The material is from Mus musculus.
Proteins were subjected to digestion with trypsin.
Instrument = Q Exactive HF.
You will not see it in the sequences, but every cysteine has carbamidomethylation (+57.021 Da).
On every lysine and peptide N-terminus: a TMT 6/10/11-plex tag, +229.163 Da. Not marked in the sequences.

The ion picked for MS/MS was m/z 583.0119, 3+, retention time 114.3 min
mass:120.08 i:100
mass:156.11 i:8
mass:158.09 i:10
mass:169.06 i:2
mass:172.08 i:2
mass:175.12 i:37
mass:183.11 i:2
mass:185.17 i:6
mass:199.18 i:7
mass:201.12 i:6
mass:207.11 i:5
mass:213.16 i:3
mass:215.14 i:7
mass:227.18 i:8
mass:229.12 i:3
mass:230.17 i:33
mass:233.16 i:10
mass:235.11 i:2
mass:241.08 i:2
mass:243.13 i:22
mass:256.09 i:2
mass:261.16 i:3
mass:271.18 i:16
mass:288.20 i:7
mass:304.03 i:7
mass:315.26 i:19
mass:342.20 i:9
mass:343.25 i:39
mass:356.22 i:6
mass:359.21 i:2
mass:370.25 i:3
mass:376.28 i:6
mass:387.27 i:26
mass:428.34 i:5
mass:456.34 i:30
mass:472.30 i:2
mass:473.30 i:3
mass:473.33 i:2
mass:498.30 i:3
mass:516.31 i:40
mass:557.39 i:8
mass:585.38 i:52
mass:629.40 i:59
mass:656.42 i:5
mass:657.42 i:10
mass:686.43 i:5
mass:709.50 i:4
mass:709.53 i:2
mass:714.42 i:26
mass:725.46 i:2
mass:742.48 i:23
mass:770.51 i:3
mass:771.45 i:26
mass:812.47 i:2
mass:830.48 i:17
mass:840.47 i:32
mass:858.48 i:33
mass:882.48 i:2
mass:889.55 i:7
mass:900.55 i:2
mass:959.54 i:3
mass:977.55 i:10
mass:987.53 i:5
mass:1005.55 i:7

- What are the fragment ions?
  y1+ = 175.12, y2+ = 288.20, y3+ = 387.27, y4+ = 516.31, y5+ = 629.40, y6+ = 742.48, y7+ = 889.55, b1+ = 343.25, b2+ = 456.34, b3+ = 585.38, b4+ = 714.42, b5+ = 771.45, b6+ = 858.48, b7+ = 1005.55, y1-NH3+ = 158.09, y2-NH3+ = 271.18, y3-NH3+ = 370.25, y4-H2O+ = 498.30, y6-NH3+ = 725.46, b6-H2O+ = 840.47, b7-H2O+ = 987.53, a1+ = 315.26, a2+ = 428.34, a3+ = 557.39, a4+ = 686.43, a6+ = 830.48, a7+ = 977.55, internal VL-CO = 185.17, internal LL-CO = 199.18, internal EV-CO = 201.12, internal SF-CO = 207.11, internal VL = 213.16, internal LE-CO = 215.14, internal LL = 227.18, internal EV = 229.12, internal FL-CO = 233.16, internal SF = 235.11, internal LE = 243.13, internal FL = 261.16, internal LEV = 342.20, internal LLE = 356.22, imm(F) = 120.08, whole tag = 230.17

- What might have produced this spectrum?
  ILEEGSFLLEVLR [99%]

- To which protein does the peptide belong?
  Cytochrome P450 2F2 (Cyp2f2, P33267), residues 146 to 158.

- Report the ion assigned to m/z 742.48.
  Ion y6+ is the peak at m/z 742.48: the last 6 residues (LLEVLR), charge 1+.

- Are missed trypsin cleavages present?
  None.